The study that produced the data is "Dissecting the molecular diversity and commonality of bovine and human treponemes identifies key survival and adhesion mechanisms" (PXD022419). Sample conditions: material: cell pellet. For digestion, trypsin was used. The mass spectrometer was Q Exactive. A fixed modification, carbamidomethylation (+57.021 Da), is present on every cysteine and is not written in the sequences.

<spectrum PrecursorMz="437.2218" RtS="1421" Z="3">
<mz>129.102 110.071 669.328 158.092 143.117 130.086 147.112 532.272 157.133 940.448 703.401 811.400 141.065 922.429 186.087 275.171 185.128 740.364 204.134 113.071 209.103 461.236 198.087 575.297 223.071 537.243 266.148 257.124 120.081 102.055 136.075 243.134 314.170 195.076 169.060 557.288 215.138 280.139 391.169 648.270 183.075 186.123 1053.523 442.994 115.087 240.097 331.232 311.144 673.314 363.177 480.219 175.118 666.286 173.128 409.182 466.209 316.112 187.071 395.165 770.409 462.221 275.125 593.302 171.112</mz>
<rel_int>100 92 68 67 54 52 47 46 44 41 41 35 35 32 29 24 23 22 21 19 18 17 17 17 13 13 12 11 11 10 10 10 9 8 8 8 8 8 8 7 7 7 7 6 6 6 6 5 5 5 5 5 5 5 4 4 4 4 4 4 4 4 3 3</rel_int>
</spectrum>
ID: NAAIEAAHAGEAGK (firm)
Theoretical neutral mass: 1308.6422 Da
Intensity explained: 71%
Bonds covered: 11 of 13
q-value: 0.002
Cleavage: one end was not made by the enzyme
Matched peaks: y1 = 147.112; y2 = 204.134; y3 = 275.171; y5 = 461.236; y6 = 532.272; y7 = 669.328; y8 = 740.364; y9 = 811.400; y10 = 940.448; y11 = 1053.523; b2 = 186.087; b3 = 257.124; y1-18 = 129.102; y1-17 = 130.086; y2-18 = 186.123; y10-18 = 922.429; b2-17 = 169.060; b3-17 = 240.097; a2 = 158.092; internal AI-28 = 157.133; internal AI = 185.128; internal GE = 187.071; internal AH = 209.103; internal IE-28 = 215.138; internal IE = 243.134; internal AAH = 280.139; internal AIE = 314.170; internal HAGE = 395.165; internal EAAH = 409.182; immonium E = 102.055; immonium H = 110.071